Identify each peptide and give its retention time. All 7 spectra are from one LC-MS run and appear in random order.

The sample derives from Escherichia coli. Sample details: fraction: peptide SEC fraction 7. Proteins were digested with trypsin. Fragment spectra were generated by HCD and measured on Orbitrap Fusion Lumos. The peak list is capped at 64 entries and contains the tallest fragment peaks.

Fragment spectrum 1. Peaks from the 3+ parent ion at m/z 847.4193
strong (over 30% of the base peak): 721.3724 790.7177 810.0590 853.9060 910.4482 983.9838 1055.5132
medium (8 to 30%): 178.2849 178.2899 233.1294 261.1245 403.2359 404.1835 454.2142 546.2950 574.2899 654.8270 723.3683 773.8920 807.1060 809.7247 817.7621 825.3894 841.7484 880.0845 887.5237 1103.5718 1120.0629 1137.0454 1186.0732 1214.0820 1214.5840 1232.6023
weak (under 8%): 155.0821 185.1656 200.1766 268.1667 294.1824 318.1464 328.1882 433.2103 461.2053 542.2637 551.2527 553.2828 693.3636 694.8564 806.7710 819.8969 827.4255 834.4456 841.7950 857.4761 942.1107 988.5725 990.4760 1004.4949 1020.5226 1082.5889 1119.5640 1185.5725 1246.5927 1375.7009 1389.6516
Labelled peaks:
mz,ion
294.1824,y2+ +FK
454.2142,y3+ +C[+57.0215]
553.2828,y4+ +V
721.3724,y6+ +PA
1020.5226,y9+ +EGI
1232.6023,y11+ +PD
694.8564,y12++ +R
723.3683,y13++ +G
773.8920,y14++ +T
983.9838,y17++ +FIC[+57.0215]
1055.5132,y18++ +E[+14.0157]
1137.0454,y19++ +Y
1185.5725,y20++ +P
790.7177,y20+++
1214.0820,y21++ +G
809.7247,y21+++
268.1667,b3+ +LGP
574.2899,b5+ +YE[+14.0157]
834.4456,b7+ +FI
654.8270,b11++
825.3894,b14++ +PDE
853.9060,b15++ +G
910.4482,b16++ +I
1214.5840,y11-H2O+
546.2950,a5+
841.7484,prec-NH3+++
155.0821,internal-GP
233.1294,internal-PY-CO
261.1245,internal-PY
318.1464,internal-GPY
404.1835,internal-PYE[+14.0157]
461.2053,internal-GPYE[+14.0157]
551.2527,internal-PYE[+14.0157]F
810.0590,y21+++ isotope
1186.0732,y20++ isotope
Possible peptides:
- LGPYE[+14.0157]FIC[+57.0215]TGRPDEGIPAVC[+57.0215]FK [0.90]
RT: 68.2 min

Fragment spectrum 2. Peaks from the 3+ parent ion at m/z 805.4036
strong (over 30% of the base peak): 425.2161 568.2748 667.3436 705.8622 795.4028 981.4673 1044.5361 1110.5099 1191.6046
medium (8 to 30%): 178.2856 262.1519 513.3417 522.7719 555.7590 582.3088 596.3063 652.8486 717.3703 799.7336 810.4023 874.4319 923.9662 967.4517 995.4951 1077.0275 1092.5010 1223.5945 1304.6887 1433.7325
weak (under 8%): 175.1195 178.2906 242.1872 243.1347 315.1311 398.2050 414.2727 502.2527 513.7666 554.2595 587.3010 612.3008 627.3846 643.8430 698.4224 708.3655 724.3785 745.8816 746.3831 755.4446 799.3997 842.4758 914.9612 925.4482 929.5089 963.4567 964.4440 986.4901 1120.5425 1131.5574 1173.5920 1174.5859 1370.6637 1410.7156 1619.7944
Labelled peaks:
mz,ion
175.1195,y1+ +R
262.1519,y2+ +S
425.2161,y3+ +Y
568.2748,y4+ +E[+14.0157]
667.3436,y5+ +V
795.4028,y6+ +Q
398.2050,y6++
981.4673,y8+ +GE
1110.5099,y9+ +E
555.7590,y9++
1223.5945,y10+ +L
612.3008,y10++
1370.6637,y11+ +F
414.2727,b4+
513.3417,b5+ +V
627.3846,b6+ +N
698.4224,b7+ +A
755.4446,b8+ +G
842.4758,b9+ +S
929.5089,b10+ +S
1044.5361,b11+ +D
522.7719,b11++
1191.6046,b12+ +F
596.3063,b12++
1304.6887,b13+ +L
652.8486,b13++
1433.7325,b14+ +E
717.3703,b14++
745.8816,b15++ +G
1619.7944,b16+ +E
810.4023,b16++
874.4319,b17++ +Q
923.9662,b18++ +V
995.4951,b19++ +E[+14.0157]
1077.0275,b20++ +Y
1120.5425,b21++ +S
963.4567,y8-H2O+
964.4440,y8-NH3+
1092.5010,y9-H2O+
513.7666,b11-H2O++
1173.5920,b12-H2O+
1174.5859,b12-NH3+
587.3010,b12-H2O++
643.8430,b13-H2O++
708.3655,b14-H2O++
914.9612,b18-H2O++
986.4901,b19-H2O++
799.3997,prec-H2O+++
799.7336,prec-NH3+++
243.1347,internal-LE
315.1311,internal-GEQ
746.3831,b15++ isotope
Possible peptides:
- KATIVNAGSSDFLEGEQVE[+14.0157]YSR [0.90]
RT: 45.9 min

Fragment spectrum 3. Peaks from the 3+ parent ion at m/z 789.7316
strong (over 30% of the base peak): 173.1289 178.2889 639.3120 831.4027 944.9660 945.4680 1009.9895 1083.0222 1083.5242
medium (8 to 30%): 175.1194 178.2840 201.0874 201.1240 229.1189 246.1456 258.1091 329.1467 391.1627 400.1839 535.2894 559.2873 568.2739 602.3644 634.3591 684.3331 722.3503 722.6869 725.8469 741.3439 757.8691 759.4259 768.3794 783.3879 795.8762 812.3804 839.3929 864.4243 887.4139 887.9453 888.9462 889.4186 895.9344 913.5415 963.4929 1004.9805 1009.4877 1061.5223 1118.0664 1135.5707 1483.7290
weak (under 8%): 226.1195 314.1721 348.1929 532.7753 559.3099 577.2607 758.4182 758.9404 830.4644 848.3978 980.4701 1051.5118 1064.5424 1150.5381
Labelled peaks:
mz,ion
246.1456,y2+ +LN
559.3099,y5+ +AEL
759.4259,y7+ +SL
830.4644,y8+ +A
329.1467,b4+
400.1839,b5+ +A
568.2739,b7+ +PA
639.3120,b8+ +A
864.4243,b10+ +PQ
963.4929,b11+ +V
1064.5424,b12+ +T
1135.5707,b13+ +A
229.1189,y2-NH3+
258.1091,internal-AGE
314.1721,internal-LAE
Possible peptides:
- AAGEAPAAPQVTAEDASASLAELLN [0.99]
RT: 92.3 min

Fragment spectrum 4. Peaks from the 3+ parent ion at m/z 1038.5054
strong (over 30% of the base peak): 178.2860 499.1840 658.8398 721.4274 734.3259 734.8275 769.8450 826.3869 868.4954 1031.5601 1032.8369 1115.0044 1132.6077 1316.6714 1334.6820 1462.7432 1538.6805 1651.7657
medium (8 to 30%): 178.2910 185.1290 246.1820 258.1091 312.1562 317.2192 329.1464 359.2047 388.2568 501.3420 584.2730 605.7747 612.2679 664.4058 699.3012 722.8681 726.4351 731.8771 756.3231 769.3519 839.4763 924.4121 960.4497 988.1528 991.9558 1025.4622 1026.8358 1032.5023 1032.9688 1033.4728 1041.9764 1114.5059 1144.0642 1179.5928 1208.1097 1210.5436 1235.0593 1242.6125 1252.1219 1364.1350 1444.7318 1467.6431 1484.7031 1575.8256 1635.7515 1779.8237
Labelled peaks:
mz,ion
246.1820,y2+ +VK
317.2192,y3+ +A
388.2568,y4+ +A
501.3420,y5+ +L
664.4058,y6+ +Y
721.4274,y7+ +G
868.4954,y8+ +F
1031.5601,y9+ +Y
1132.6077,y10+ +T
1334.6820,y11+ +W[+15.9949]
1462.7432,y12+ +Q
731.8771,y12++
1575.8256,y13+ +I
1179.5928,y21++
1208.1097,y22++ +G
499.1840,b4+
612.2679,b5+ +I
699.3012,b6+ +S
756.3231,b7+ +G
924.4121,b9+ +PA
1025.4622,b10+ +T
1210.5436,b12+ +NA
1467.6431,b14+ +QE
1538.6805,b15+ +A
1651.7657,b16+ +I
1779.8237,b17+ +Q
1316.6714,y11-H2O+
658.8398,y11-H2O++
1444.7318,y12-H2O+
722.8681,y12-H2O++
1242.6125,y23-H2O++
584.2730,a5+
1032.5023,prec-H2O+++
1032.8369,prec-NH3+++
185.1290,internal-AI
258.1091,internal-QE
329.1464,internal-AQE
Possible peptides:
- YGYDISGPATNAQEAIQW[+15.9949]TYFGYLAAVK [0.90]
RT: 89.7 min

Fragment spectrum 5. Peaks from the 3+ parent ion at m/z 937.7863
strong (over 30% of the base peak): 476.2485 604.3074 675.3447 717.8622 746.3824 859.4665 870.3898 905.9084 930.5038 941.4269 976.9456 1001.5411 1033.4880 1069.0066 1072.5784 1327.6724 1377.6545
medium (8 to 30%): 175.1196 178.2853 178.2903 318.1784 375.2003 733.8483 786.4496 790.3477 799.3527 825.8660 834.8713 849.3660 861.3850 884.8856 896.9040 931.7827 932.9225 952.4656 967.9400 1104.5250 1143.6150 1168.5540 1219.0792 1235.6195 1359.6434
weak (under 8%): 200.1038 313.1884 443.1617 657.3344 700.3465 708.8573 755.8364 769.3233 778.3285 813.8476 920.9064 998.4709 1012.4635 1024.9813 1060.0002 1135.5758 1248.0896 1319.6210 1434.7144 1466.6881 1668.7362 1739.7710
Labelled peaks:
mz,ion
175.1196,y1+ +R
318.1784,y2+ +E[+14.0157]
375.2003,y3+ +G
476.2485,y4+ +T
604.3074,y5+ +Q
675.3447,y6+ +A
746.3824,y7+ +A
859.4665,y8+ +L
930.5038,y9+ +A
1001.5411,y10+ +A
1072.5784,y11+ +A
1143.6150,y12+ +A
708.8573,y15++ +DSA
313.1884,b3+ +LAQ
700.3465,b6+ +MQQ
755.8364,b13++
799.3527,b14++ +S
1668.7362,b15+ +A
834.8713,b15++
1739.7710,b16+ +A
870.3898,b16++
905.9084,b17++ +A
941.4269,b18++ +A
976.9456,b19++ +A
1033.4880,b20++ +L
1069.0066,b21++ +A
1104.5250,b22++ +A
1168.5540,b23++ +Q
1219.0792,b24++ +T
657.3344,y6-H2O+
790.3477,b14-H2O++
825.8660,b15-H2O++
861.3850,b16-H2O++
896.9040,b17-H2O++
932.9225,b18-NH3++
967.9400,b19-H2O++
1024.9813,b20-NH3++
1060.0002,b21-H2O++
931.7827,prec-H2O+++
200.1038,internal-AQ
Possible peptides:
- LAQMQQLSHQDDDSAAAAALAAQTGE[+14.0157]R [0.90]
RT: 47.6 min

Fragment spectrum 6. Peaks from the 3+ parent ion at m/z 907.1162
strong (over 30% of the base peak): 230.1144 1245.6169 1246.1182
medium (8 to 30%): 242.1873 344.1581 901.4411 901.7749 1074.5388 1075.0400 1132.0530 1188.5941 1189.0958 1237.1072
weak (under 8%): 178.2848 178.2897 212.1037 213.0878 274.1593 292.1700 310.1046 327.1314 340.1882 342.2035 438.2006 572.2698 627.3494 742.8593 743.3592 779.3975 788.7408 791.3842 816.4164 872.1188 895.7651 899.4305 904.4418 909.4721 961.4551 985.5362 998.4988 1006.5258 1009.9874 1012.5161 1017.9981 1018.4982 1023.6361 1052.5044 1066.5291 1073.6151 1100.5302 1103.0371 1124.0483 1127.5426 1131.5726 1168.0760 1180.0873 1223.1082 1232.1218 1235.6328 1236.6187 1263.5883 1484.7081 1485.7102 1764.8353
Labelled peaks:
mz,ion
230.1144,y2+ +PN
344.1581,y3+ +N
572.2698,y5+ +DL
1235.6328,y11+
899.4305,b8+
998.4988,b9+ +V
1127.5426,b10+ +E
1484.7081,b13+ +KDN
742.8593,b13++
791.3842,b14++ +P
961.4551,b17++ +PQD
1017.9981,b18++ +L
1074.5388,b19++ +I
1132.0530,b20++ +D
1188.5941,b21++ +L
1245.6169,b22++ +N
212.1037,y2-H2O+
213.0878,y2-NH3+
327.1314,y3-NH3+
1180.0873,b21-NH3++
1236.6187,b22-H2O++
1237.1072,b22-NH3++
901.4411,prec-NH3+++
342.2035,internal-DLI
438.2006,internal-PPQD
743.3592,b13++ isotope
901.7749,prec-NH3+++ isotope
1018.4982,b18++ isotope
1075.0400,b19++ isotope
1189.0958,b21++ isotope
1246.1182,b22++ isotope
1485.7102,b13+ isotope
Possible peptides:
- GVSFEIEHVEKDNPPQDLIDLNPN [0.99]
RT: 63.8 min

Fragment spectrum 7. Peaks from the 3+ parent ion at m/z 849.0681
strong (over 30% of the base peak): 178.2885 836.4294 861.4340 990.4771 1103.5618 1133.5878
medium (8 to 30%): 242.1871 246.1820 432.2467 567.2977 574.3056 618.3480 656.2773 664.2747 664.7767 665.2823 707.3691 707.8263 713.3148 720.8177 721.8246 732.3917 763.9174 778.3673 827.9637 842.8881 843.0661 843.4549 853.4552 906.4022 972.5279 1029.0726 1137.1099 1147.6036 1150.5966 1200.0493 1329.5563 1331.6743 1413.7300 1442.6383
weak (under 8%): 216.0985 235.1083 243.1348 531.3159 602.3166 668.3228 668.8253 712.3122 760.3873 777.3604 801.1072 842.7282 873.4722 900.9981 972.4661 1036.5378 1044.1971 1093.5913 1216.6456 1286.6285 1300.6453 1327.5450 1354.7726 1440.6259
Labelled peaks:
mz,ion
246.1820,y2+ +VK
432.2467,y4+ +DA
531.3159,y5+ +V
618.3480,y6+ +S
732.3917,y7+ +N
861.4340,y8+ +E
990.4771,y9+ +E
1103.5618,y10+ +L
1216.6456,y11+ +L
1331.6743,y12+ +D
216.0985,b2+ +NT
836.4294,b7+
1329.5563,b10+ +W[+31.9898]C[+57.0215]D
665.2823,b10++
1442.6383,b11+ +L
721.8246,b11++
778.3673,b12++ +L
842.8881,b13++ +E
1200.0493,b20++
972.4661,y9-H2O+
656.2773,b10-H2O++
713.3148,b11-NH3++
843.0661,prec-H2O+++
243.1348,internal-LE
Possible peptides:
- NTLLHEQW[+31.9898]C[+57.0215]DLLEENSVDAVK [0.90]
RT: 64.4 min